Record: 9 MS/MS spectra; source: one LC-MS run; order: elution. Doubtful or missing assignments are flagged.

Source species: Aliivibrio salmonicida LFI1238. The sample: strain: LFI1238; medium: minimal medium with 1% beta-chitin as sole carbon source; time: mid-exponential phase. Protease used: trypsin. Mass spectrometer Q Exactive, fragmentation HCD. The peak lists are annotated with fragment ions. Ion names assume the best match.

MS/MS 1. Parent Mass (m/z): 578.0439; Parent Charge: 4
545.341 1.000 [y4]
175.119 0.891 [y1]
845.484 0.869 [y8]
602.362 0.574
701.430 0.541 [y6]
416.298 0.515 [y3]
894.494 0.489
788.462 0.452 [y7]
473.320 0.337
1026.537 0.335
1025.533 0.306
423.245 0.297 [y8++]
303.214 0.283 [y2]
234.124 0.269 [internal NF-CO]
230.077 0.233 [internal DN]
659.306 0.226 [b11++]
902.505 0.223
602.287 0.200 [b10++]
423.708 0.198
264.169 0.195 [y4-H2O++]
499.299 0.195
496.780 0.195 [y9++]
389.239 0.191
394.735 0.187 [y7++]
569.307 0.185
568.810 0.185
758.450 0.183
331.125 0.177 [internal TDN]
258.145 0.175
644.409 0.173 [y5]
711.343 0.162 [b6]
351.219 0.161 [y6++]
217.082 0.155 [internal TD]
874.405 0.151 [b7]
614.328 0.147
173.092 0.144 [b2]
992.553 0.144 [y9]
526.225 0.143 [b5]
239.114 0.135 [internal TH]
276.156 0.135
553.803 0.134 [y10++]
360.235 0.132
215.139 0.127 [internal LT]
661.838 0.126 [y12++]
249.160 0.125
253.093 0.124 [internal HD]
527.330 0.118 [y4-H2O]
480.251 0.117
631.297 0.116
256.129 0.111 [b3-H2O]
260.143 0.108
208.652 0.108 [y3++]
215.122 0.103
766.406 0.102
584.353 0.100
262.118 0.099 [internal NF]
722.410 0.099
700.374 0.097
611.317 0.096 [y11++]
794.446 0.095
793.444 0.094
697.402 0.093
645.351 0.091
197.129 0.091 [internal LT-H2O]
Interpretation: ATTHDK(+57.02)YLTDNFGSGVELKR [50%] / (+57.02)-ATTHDKYLTDNFGSGVELKR [30%] / ATTH(+57.02)DKYLTDNFGSGVELKR [5%]
Too few site-determining ions to place the modification firmly.
Protein match: Arginine/ornithine periplasmic binding protein-dependent transporter (aotJ, B6EH61) | Neutral mass: 2308.146 Da

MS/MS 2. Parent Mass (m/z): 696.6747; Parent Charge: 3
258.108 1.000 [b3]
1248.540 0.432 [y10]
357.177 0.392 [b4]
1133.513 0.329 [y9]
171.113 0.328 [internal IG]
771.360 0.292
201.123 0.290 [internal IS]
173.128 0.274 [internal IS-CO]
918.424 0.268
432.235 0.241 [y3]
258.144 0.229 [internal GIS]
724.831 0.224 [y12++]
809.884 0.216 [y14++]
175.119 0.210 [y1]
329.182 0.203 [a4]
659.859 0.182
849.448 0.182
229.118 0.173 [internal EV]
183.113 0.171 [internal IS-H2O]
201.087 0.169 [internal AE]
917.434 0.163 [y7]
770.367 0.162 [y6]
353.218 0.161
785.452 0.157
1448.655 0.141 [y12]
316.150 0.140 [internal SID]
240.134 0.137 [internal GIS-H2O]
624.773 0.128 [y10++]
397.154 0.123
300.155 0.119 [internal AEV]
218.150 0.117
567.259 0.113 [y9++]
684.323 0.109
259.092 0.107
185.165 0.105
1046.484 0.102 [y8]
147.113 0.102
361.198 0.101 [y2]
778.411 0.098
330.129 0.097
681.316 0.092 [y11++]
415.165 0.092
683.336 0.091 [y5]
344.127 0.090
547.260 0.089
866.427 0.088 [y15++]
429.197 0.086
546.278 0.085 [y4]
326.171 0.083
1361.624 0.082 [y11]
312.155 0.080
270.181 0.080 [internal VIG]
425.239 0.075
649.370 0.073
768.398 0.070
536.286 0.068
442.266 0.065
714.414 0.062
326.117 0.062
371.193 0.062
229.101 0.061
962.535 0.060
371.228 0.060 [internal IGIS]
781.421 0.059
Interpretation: GAEVIGISIDSQ(+0.98)FSHNAWR [45%] / GAEVIGISIDSQFSHN(+0.98)AWR [45%]
Too few site-determining ions to place the modification firmly.
Protein match: Thioredoxin peroxidase (VSAL_I2441, B6EK71) | Neutral mass: 2087.002 Da

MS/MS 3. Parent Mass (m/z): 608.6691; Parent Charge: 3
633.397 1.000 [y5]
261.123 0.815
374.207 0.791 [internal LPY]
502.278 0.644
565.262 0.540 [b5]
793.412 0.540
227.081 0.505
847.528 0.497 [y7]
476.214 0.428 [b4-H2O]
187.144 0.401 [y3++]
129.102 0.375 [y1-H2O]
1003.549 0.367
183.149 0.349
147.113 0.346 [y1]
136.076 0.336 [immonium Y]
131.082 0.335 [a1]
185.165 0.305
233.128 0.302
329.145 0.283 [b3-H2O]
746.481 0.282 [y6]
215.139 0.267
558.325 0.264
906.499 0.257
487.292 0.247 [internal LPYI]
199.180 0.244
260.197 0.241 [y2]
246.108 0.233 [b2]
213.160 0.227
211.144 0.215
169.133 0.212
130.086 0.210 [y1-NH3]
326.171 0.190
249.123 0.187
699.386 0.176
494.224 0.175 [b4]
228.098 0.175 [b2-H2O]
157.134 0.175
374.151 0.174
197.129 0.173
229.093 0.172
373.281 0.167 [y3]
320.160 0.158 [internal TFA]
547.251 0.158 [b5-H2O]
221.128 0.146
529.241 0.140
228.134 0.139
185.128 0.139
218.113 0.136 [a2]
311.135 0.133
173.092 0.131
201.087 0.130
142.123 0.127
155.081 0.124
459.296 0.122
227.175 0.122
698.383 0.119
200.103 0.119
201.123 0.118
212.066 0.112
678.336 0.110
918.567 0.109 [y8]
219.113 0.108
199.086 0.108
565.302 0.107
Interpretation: (+57.02)-TSTFALNNATLPYIIK [70%]
Neutral mass: 1822.985 Da

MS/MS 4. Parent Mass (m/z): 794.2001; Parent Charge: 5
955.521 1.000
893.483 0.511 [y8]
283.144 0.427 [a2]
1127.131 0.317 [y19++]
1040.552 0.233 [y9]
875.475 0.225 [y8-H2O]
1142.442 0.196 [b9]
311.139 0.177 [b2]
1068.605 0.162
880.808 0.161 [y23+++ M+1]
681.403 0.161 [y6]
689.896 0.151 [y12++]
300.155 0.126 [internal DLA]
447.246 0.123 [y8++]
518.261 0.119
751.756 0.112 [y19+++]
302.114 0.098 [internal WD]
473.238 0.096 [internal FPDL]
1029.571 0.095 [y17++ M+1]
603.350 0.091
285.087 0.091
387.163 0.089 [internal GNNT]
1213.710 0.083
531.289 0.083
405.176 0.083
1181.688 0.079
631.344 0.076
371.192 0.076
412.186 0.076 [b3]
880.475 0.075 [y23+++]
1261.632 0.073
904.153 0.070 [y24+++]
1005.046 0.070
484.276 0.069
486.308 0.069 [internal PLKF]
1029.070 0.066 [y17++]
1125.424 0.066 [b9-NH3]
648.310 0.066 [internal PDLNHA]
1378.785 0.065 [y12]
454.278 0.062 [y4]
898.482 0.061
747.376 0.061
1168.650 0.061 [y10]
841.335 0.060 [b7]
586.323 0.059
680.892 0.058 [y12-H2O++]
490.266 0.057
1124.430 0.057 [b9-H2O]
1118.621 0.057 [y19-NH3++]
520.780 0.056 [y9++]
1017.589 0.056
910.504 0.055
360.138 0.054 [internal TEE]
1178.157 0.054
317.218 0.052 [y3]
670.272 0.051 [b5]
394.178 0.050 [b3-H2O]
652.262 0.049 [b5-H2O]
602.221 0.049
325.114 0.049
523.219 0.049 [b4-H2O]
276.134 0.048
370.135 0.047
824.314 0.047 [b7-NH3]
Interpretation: FYTEEGNWDLAGNNTPVFFLRDPLKFPDLNHAVK isolated at M+2 [90%] / FYTEEGNWDLAGNN(+0.98)TPVFFLRDPLKFPDLNHAVK isolated at M+1 [5%] / FYTEEGNWDLAGN(+0.98)NTPVFFLRDPLKFPDLNHAVK isolated at M+1 [5%]
Deamidation and a 13C precursor both add about 1 Da.
Share of listed intensity explained: 63% | Protein match: Catalase (catA, Q3LSM1) | Neutral mass: 3965.964 Da (M+2 peak)

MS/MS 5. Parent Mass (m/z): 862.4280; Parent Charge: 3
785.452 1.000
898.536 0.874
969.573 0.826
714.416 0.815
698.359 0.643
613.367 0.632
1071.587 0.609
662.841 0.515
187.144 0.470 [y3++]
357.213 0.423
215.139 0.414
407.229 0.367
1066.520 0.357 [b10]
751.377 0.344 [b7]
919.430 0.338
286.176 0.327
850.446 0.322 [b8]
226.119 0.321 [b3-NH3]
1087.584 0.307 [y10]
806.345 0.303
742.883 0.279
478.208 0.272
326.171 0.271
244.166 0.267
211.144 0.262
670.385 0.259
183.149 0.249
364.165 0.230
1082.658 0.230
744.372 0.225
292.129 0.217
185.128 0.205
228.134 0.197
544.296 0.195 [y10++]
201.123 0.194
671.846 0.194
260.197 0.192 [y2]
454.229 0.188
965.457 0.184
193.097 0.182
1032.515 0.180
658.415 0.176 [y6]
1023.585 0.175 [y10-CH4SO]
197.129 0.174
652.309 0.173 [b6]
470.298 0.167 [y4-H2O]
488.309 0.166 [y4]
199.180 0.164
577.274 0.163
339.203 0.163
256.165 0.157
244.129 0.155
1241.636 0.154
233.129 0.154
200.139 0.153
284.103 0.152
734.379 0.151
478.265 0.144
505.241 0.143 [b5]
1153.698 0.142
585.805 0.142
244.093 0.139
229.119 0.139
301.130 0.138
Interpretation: KGGFDFVVTDWNMPGM(+15.99)QGIDLLK isolated at M+1 [45%] / KGGFDFVVTDWNM(+15.99)PGMQGIDLLK isolated at M+1 [40%]
Too few site-determining ions to place the modification firmly.
Protein match: Chemotaxis protein CheY-3 (cheY, B6EJB9) | Neutral mass: 2584.262 Da (M+1 peak)

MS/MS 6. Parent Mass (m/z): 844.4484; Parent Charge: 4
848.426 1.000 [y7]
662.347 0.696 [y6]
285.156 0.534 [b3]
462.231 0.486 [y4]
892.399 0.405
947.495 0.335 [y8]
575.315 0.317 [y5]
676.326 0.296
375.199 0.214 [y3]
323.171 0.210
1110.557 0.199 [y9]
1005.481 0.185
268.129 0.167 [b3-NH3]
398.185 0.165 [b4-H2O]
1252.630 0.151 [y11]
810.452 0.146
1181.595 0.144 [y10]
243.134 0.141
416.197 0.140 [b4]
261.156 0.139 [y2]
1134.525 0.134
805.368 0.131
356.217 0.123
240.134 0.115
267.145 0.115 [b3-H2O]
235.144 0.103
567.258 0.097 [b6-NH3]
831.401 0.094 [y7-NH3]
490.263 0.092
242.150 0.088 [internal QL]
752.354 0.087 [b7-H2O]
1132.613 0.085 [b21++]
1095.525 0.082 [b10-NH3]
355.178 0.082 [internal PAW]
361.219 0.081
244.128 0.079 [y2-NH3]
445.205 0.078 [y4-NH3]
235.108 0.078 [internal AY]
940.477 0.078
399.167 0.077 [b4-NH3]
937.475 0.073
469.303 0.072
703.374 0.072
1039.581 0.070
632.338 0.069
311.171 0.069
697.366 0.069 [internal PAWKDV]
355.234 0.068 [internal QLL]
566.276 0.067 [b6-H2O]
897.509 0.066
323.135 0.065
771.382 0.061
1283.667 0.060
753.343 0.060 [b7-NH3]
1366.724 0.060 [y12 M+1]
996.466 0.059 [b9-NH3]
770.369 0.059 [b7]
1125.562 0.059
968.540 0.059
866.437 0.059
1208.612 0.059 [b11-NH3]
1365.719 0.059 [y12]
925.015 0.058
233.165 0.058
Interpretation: QGVMPAWKDVLGEEKVQLLAAYVWSLSNNK isolated at M+1 [90%]
Share of listed intensity explained: 66% | Protein match: Cbb3-type cytochrome c oxidase subunit (VSAL_I1566, B6ELT3) | Neutral mass: 3373.764 Da (M+1 peak)

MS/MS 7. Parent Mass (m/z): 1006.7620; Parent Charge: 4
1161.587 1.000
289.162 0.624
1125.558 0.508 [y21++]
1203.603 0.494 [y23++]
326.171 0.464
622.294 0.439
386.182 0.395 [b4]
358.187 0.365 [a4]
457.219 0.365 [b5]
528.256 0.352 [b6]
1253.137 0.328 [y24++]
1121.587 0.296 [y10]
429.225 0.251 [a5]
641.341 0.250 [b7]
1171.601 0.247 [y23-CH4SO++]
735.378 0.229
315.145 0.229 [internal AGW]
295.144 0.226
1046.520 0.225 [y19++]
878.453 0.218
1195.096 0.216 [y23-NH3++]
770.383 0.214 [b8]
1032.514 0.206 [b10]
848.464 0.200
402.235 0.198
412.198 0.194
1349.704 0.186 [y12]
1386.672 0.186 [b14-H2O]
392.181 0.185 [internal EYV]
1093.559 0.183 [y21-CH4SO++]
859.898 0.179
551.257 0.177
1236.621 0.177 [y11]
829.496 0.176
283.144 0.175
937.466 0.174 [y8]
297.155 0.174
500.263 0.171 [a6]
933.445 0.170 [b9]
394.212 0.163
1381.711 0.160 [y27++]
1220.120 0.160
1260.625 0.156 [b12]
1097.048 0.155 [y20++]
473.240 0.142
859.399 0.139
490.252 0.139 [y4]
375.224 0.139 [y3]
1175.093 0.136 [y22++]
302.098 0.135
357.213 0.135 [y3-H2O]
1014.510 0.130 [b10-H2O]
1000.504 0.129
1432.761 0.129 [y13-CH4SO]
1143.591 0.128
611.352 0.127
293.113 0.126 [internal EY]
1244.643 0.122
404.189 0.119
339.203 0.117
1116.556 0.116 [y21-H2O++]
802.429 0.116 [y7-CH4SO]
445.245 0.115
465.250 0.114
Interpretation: AAGWAALEYVEVGSIVGVGTGSTVNHFIDALATM(+15.99)KDDIK isolated at M+2 [99%]
Share of listed intensity explained: 56% | Protein match: Ribose-5-phosphate isomerase A (rpiA, B6EKP6) | Neutral mass: 4023.019 Da (M+2 peak)

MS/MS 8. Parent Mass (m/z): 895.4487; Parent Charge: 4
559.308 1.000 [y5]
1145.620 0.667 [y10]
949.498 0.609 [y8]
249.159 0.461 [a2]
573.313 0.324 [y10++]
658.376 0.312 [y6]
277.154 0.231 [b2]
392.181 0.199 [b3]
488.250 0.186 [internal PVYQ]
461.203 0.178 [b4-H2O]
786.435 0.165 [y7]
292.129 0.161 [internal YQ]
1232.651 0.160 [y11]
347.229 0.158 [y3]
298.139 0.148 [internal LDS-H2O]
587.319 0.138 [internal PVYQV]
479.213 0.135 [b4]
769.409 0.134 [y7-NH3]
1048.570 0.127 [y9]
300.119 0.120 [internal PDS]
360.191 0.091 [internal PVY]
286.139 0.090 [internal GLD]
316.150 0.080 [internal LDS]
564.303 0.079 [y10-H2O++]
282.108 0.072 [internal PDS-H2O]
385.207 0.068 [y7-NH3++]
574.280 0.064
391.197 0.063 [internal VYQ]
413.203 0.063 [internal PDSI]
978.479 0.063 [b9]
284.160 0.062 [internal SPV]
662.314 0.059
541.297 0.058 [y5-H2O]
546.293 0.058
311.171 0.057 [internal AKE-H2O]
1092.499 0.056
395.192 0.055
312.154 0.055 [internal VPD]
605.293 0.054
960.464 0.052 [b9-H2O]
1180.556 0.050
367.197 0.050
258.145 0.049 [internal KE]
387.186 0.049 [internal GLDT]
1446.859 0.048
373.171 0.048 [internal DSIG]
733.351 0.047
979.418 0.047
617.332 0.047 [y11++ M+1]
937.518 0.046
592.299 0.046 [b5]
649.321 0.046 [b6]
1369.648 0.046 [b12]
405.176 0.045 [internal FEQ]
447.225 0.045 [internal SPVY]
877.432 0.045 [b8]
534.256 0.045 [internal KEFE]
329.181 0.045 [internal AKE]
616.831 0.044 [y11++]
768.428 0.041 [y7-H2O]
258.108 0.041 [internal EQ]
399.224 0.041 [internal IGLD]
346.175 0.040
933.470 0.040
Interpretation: YLDSIGLDTYLDMAKEFEQLSPVYQVPDSIK isolated at M+1 [98%]
Share of listed intensity explained: 91% | Protein match: Fatty acid oxidation complex subunit alpha (fadB, B6EGU2) | Neutral mass: 3577.766 Da (M+1 peak)

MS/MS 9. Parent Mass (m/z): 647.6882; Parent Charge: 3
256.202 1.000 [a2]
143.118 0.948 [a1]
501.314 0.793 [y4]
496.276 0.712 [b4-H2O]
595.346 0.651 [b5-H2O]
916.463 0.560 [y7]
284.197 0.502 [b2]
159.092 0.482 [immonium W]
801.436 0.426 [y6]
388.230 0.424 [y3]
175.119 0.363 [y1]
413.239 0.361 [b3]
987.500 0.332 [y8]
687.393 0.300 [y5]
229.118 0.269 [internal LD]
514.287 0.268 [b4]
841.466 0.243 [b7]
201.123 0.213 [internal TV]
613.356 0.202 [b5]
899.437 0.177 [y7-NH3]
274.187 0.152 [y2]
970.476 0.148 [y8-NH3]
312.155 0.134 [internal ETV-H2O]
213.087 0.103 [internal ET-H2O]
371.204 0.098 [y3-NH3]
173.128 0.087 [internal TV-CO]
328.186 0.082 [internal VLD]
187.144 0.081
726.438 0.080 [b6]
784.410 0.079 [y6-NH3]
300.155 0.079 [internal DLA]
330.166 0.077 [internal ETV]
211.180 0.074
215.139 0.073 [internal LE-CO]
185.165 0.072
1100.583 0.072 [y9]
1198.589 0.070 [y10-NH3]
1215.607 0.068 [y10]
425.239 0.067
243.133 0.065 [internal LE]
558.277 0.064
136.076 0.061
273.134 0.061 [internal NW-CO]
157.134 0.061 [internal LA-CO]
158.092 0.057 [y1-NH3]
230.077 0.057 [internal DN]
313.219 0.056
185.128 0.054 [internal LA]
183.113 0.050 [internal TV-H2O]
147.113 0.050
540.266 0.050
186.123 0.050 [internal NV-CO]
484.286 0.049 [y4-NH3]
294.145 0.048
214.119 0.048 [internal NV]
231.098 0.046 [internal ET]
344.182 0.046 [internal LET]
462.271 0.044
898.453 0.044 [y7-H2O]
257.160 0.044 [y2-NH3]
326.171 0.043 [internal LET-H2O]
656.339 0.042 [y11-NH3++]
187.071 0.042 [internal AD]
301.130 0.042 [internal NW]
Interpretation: (+57.02)-LLETVLDLADNWLNVR [75%]
Neutral mass: 1940.043 Da